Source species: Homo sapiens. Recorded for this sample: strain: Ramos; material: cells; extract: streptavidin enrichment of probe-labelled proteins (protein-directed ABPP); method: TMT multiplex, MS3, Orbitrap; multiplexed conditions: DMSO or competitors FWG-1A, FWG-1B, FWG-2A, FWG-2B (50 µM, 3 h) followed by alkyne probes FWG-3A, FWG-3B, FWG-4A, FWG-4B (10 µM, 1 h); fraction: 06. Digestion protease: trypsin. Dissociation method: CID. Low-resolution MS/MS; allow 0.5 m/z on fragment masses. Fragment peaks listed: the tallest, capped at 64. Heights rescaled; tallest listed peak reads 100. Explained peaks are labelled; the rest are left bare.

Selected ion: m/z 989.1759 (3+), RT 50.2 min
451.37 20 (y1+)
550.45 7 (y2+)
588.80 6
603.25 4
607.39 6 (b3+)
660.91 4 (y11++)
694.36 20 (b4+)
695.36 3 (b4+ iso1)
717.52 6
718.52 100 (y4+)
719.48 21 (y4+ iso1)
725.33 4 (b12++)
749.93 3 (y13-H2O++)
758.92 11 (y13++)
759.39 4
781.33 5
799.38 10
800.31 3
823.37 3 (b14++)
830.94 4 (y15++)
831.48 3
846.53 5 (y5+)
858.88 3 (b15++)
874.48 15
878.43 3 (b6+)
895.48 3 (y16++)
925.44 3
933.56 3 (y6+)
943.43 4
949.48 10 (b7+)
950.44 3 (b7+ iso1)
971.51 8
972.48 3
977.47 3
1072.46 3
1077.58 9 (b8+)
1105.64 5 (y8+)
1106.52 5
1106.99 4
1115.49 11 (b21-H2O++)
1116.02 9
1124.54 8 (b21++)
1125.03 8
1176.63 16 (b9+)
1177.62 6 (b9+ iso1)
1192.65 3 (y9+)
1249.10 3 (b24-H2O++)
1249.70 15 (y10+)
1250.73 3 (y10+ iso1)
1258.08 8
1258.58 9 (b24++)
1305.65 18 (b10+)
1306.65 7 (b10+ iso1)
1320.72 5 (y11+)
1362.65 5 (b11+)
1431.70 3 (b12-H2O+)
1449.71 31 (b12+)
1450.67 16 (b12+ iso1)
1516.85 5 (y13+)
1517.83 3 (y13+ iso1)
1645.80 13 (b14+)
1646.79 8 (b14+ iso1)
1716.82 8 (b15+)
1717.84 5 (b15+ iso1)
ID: (tmtpro)-AC(cam)ASPSAQVEGSPVAGSDGSQPAVK(tmtpro)
Match confidence: secure, 99%
Runners-up: none found
Modifications: a TMTpro tag on the N-terminus, carbamidomethylation on C2 and a TMTpro tag on K25
Molecular formula: C112[13C]14H207N31[15N]4O44S
Theoretical neutral mass: 2964.5108 Da
Mass error: -1.7 ppm
Bond coverage: 18 of 24
Source protein: Leucine-rich repeat and WD repeat-containing protein 1 (LRWD1, Q9UFC0)
Position in protein: 248-272
Organism: Homo sapiens
Order not shown by the fragments: A1-A3, P5-S6, P13-V14, D18-G19, P22-A23